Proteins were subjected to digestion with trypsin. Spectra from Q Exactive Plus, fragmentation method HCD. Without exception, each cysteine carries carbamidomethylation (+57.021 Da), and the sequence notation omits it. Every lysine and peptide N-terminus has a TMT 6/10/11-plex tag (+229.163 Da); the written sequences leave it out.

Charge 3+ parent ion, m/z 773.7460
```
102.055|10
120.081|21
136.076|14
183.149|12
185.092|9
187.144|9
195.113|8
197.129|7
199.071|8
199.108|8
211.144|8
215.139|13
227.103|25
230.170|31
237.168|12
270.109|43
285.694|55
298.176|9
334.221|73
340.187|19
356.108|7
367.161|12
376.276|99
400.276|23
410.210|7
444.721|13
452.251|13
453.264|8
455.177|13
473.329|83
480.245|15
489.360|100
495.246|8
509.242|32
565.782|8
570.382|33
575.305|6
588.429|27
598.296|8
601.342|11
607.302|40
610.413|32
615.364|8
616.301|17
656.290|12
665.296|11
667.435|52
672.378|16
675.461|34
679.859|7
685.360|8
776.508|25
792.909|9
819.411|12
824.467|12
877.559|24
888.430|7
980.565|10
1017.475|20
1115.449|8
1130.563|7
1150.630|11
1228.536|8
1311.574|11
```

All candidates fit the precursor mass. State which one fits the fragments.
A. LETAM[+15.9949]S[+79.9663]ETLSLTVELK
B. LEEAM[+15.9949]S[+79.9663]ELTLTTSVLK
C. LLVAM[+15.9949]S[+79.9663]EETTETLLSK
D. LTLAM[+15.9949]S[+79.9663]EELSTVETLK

B - LEEAM[+15.9949]S[+79.9663]ELTLTTSVLK.

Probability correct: 0.99
What each peak is:
102.06	immonium E
230.17	cleaved tag
376.28	y1+
489.36	y2+
588.43	y3+
601.34	b3+
672.38	b4+
675.46	y4+
776.51	y5+
819.41	b5+
877.56	y6+
888.43	b6-H3PO4+
1017.48	b7-H3PO4+
1115.45	b7+
1130.56	b8-H3PO4+
1228.54	b8+
1311.57	b9-H2O+